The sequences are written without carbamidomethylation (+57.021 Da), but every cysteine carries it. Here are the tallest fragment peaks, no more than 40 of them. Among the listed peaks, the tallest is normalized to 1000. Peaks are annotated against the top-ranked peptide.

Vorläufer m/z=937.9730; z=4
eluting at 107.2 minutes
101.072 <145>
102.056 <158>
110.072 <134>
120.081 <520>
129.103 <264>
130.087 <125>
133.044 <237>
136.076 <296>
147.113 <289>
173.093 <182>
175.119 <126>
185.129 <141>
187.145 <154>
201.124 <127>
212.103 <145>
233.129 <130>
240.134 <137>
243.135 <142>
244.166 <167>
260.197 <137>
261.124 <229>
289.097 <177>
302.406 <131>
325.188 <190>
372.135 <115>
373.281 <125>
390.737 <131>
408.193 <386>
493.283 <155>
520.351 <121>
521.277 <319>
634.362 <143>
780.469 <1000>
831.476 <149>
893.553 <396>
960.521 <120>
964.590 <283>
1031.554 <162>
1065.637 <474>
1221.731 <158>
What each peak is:
y1 +K	147.113
y2 +I	260.197
y3 +L	373.281
y3^2	187.145
y4 +F	520.351
y6 +PY	780.469
y6^2	390.737
y7 +L	893.553
y8 +A	964.590
y9 +T	1065.637
y11 +GV	1221.731
b6	831.476
b7 +E	960.521
b8 +A	1031.554
y1-H2O	129.103
y1-NH3	130.087
internal TA	173.093
internal AL	185.129
internal SL	201.124
internal PY-CO	233.129
internal IE	243.135
internal PY	261.124
internal CQ	289.097
internal PYF	408.193
internal LPYF	521.277
internal PYFLI	634.362
Q immonium	101.072
E immonium	102.056
F immonium	120.081
C(cam) immonium	133.044
Y immonium	136.076
Match: FSLK(gg)QIEALECAYDNLCQTEGVTALPYFLIK
ID confidence: 0.90
Monoisotopic mass: 3747.8528 Da; Mass error: +2.7 ppm; Bonds covered: 12 of 30; Measured neutral mass: 3747.863 Da

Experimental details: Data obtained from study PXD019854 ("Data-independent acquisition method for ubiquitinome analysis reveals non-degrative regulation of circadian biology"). Sample: Homo sapiens. The sample: strain: U2OS; material: cells; treatment: MG132 (proteasome inhibitor); dose: 10 µM; time: 4 h; medium: DMEM with 10% fetal bovine serum; extract: diGly (K-ε-GG) antibody enrichment; fraction: pool P2. enzyme=trypsin. These are HCD spectra acquired on Q Exactive.